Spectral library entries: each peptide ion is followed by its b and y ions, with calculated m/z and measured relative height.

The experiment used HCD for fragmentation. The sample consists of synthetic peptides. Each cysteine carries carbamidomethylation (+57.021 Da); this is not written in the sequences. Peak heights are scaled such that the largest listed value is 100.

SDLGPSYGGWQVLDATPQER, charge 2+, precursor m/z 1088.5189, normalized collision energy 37
1) 175.119/28 [y1]
2) 203.066/5 [b2]
3) 304.162/8 [y2]
4) 316.150/5 [b3]
5) 373.172/6 [b4]
6) 432.220/3 [y3]
7) 529.273/100 [y4]
8) 557.257/2 [b6]
9) 630.321/23 [y5]
10) 701.358/93 [y6]
11) 777.341/3 [b8]
12) 816.385/42 [y7]
13) 834.363/3 [b9]
14) 929.469/45 [y8]
15) 1028.537/31 [y9]
16) 1148.501/2 [b11]
17) 1156.596/22 [y10]
18) 1247.569/2 [b12]
19) 1342.675/8 [y11]
20) 1399.696/17 [y12]
21) 1456.718/45 [y13]
22) 1619.781/10 [y14]
23) 1706.813/3 [y15]
24) 1803.866/4 [y16]

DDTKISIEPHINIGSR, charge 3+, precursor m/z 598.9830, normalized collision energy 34
1) 175.119/8 [y1]
2) 231.061/13 [b2]
3) 262.151/2 [y2]
4) 319.172/11 [y3]
5) 332.109/6 [b3]
6) 398.725/40 [y7 2+]
7) 432.257/10 [y4]
8) 447.251/100 [y8 2+]
9) 451.727/1 [b8 2+]
10) 460.204/3 [b4]
11) 511.773/5 [y9 2+]
12) 546.299/61 [y5]
13) 568.315/5 [y10 2+]
14) 568.783/8 [b10 2+]
15) 573.288/16 [b5]
16) 611.831/36 [y11 2+]
17) 659.383/69 [y6]
18) 668.373/30 [y12 2+]
19) 682.346/2 [b12 2+]
20) 732.420/7 [y13 2+]
21) 767.399/1 [b14 2+]
22) 773.404/3 [b7]
23) 782.944/1 [y14 2+]
24) 796.442/18 [y7]
25) 893.495/61 [y8]
26) 902.447/8 [b8]
27) 999.499/4 [b9]
28) 1022.538/10 [y9]
29) 1135.622/3 [y10]
30) 1222.654/4 [y11]
31) 1335.738/1 [y12]

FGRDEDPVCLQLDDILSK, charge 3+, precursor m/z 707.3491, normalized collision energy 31
1) 147.113/10 [y1]
2) 205.097/2 [b2]
3) 234.145/25 [y2]
4) 347.229/24 [y3]
5) 360.651/7 [b6 2+]
6) 409.177/36 [b7 2+]
7) 458.712/11 [b8 2+]
8) 460.313/15 [y4]
9) 466.258/2 [y8 2+]
10) 476.225/2 [b4]
11) 538.727/23 [b9 2+]
12) 575.340/15 [y5]
13) 595.269/7 [b10 2+]
14) 602.816/2 [y10 2+]
15) 605.268/9 [b5]
16) 659.298/3 [b11 2+]
17) 690.367/43 [y6]
18) 700.876/3 [y12 2+]
19) 715.840/2 [b12 2+]
20) 720.295/100 [b6]
21) 773.354/2 [b13 2+]
22) 803.451/61 [y7]
23) 817.348/31 [b7]
24) 830.867/2 [b14 2+]
25) 916.416/69 [b8]
26) 931.509/38 [y8]
27) 1044.594/31 [y9]
28) 1076.447/22 [b9]
29) 1189.531/9 [b10]
30) 1204.624/33 [y10]
31) 1317.589/4 [b11]

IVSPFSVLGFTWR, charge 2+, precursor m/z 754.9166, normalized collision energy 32
1) 175.119/11 [y1]
2) 213.160/37 [b2]
3) 300.192/14 [b3]
4) 361.198/4 [y2]
5) 462.246/11 [y3]
6) 605.324/31 [y10 2+]
7) 648.840/15 [y11 2+]
8) 666.336/52 [y5]
9) 779.420/100 [y6]
10) 878.488/33 [y7]
11) 965.520/61 [y8]
12) 1112.589/25 [y9]
13) 1209.641/51 [y10]
14) 1296.674/45 [y11]

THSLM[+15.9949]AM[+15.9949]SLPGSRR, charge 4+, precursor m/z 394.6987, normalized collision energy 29
1) 175.119/34 [y1]
2) 191.447/3 [y5 3+]
3) 238.140/3 [y4 2+]
4) 239.114/29 [b2]
5) 286.667/100 [y5 2+]
6) 293.636/6 [b5 2+]
7) 326.146/19 [b3]
8) 343.209/12 [y6 2+]
9) 386.725/85 [y7 2+]
10) 439.230/48 [b4]
11) 460.243/22 [y8 2+]
12) 475.274/10 [y4]
13) 495.761/20 [y9 2+]
14) 569.279/3 [y10 2+]
15) 572.326/25 [y5]
16) 586.265/16 [b5]
17) 657.302/13 [b6]

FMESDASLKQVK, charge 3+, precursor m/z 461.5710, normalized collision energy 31
1) 147.113/63 [y1]
2) 246.181/16 [y2]
3) 279.116/14 [b2]
4) 351.729/8 [y6 2+]
5) 374.240/12 [y3]
6) 387.248/29 [y7 2+]
7) 444.761/20 [y8 2+]
8) 488.277/72 [y9 2+]
9) 502.335/24 [y4]
10) 552.798/100 [y10 2+]
11) 615.419/16 [y5]
12) 618.319/67 [y11 2+]
13) 702.451/36 [y6]
14) 773.488/25 [y7]
15) 888.515/22 [y8]
16) 975.547/33 [y9]

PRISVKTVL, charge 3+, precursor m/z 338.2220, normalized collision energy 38
1) 127.584/5 [b2 2+]
2) 132.102/49 [y1]
3) 184.126/2 [b3 2+]
4) 227.642/10 [b4 2+]
5) 231.170/4 [y2]
6) 254.161/100 [b2]
7) 367.245/10 [b3]
8) 391.748/15 [b7 2+]
9) 454.277/58 [b4]
10) 460.313/4 [y4]
11) 553.346/35 [b5]
12) 681.441/29 [b6]